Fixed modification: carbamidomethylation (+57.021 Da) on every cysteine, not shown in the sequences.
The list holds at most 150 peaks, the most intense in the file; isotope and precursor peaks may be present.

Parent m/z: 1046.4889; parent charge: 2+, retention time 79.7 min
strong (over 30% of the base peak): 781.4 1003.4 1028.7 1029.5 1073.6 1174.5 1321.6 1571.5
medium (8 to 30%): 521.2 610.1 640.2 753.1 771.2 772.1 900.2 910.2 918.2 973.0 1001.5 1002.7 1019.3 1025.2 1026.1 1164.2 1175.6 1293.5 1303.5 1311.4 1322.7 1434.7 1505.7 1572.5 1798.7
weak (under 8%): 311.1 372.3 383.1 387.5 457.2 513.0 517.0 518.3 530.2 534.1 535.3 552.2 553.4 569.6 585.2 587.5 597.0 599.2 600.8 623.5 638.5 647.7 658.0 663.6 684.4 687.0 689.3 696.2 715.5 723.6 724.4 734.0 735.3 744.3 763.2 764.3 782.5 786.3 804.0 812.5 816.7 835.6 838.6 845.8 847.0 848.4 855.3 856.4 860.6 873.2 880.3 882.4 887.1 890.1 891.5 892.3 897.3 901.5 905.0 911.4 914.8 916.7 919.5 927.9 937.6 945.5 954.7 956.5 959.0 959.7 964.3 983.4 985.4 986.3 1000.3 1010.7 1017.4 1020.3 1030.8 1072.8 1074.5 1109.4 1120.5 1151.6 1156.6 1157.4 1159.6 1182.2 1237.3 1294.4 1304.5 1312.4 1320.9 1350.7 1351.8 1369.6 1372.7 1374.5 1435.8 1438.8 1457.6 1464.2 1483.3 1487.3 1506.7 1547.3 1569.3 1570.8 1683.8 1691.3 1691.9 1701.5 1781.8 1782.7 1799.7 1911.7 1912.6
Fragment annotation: y5 = 610.1, y6 = 724.4, y7 = 781.4, y8 = 910.2, y9 = 1073.6, y10 = 1174.5, y11 = 1321.6, y12 = 1434.7, y13 = 1505.7, y14 = 1691.9, y17++ = 1003.4, b7 = 771.2, b8 = 918.2, b9 = 1019.3, b11 = 1311.4, b15 = 1683.8, b16 = 1798.7, b17 = 1911.7, y7-NH3 = 764.3, y8-H2O = 892.3, y11-H2O = 1303.5, b4-H2O = 383.1, b6-H2O = 640.2, b8-H2O = 900.2, b9-H2O = 1001.5, b11-H2O = 1293.5, b7-H2O or y13++ = 753.1, b7 isotope = 772.1, y7 isotope = 782.5, b9 isotope = 1020.3, y9 isotope = 1074.5, y10 isotope = 1175.6, b11-H2O isotope = 1294.4, b11 isotope = 1312.4, y11 isotope = 1322.7, y12 isotope = 1435.8, y13 isotope = 1506.7, b16 isotope = 1799.7, b17 isotope = 1912.6
Best candidate: SPTDWALFTYEGNSNDIR(+6.02), probability 99%
Calculated mass: 2090.9641 Da; Mass error: -0.4 ppm; Explained intensity: 46%; Bonds covered: 14 of 17; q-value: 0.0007; Taxon: Mus musculus

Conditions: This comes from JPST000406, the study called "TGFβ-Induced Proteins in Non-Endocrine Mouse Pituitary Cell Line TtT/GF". Taxon: Mus musculus. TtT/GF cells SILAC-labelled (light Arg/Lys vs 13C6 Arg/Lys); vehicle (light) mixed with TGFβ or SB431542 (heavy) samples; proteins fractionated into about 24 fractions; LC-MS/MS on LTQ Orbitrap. enzyme=trypsin. Instrument for these spectra: LTQ Orbitrap. Fragment m/z values are accurate only to about 0.5.